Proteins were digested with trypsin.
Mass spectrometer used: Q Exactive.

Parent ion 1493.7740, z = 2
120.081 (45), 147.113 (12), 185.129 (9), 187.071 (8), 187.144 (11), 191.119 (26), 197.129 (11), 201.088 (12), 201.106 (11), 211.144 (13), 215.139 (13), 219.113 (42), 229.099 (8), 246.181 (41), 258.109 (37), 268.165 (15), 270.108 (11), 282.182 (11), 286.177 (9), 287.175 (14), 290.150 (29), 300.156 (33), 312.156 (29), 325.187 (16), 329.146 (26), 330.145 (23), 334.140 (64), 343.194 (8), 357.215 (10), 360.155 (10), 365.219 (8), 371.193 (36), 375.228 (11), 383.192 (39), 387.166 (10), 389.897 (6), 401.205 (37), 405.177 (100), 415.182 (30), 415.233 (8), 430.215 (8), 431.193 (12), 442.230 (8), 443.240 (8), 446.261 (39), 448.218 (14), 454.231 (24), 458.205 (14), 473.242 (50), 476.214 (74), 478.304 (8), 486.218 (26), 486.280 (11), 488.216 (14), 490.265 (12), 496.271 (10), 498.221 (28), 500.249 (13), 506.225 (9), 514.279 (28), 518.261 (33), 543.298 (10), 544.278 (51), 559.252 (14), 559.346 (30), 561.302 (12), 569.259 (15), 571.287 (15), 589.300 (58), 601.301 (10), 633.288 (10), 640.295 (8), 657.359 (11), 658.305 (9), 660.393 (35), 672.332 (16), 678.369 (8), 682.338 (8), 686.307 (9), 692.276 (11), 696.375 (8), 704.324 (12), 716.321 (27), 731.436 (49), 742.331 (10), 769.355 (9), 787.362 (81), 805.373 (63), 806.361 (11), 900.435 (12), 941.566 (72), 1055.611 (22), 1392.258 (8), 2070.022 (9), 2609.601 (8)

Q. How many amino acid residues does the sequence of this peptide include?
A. 29 residues long.

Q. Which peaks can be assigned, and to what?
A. 147.113 y1 +K | 246.181 y2 +V | 375.228 y3 +E | 446.261 y4 +A | 559.346 y5 +L | 660.393 y6 +T | 731.436 y7 +A | 941.566 y9 +PI | 1055.611 y10 +N | 219.113 b2 +AF | 290.150 b3 +A | 405.177 b4 +D | 476.214 b5 +A | 589.300 b6 +L | 704.324 b7 +D | 805.373 b8 +T | 357.215 y3-H2O | 387.166 b4-H2O | 458.205 b5-H2O | 571.287 b6-H2O | 787.362 b8-H2O | 191.119 a2 | 448.218 a5 | 561.302 a6 | 185.129 AL internal | 187.071 AD internal | 187.144 TI-CO internal | 197.129 TI-H2O internal | 201.088 AE internal | 201.106 PM-CO internal | 211.144 IP internal | 215.139 TI internal | 229.099 PM internal | 258.109 ADA internal | 268.165 TLA-H2O internal | 282.182 PIA internal | 286.177 TLA internal | 300.156 DAL internal | 325.187 LNP internal | 334.140 FAD internal | 371.193 ADAL internal | 401.205 ALDT internal | 415.182 DALD internal | 120.081 Imm-F

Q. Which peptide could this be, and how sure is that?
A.
- AFADALDTIPMTLAENSGLNPIATLAEVK	near certain, 99%

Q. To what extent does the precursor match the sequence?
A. With a calculated m/z of 1493.7757, the error comes to -1.2 ppm.

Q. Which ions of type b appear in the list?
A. b2, b3, b4, b5, b6, b7 and b8.

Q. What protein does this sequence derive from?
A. T-complex protein 1 subunit epsilon (NCU03980, Q7RXK1), residues 455 to 483.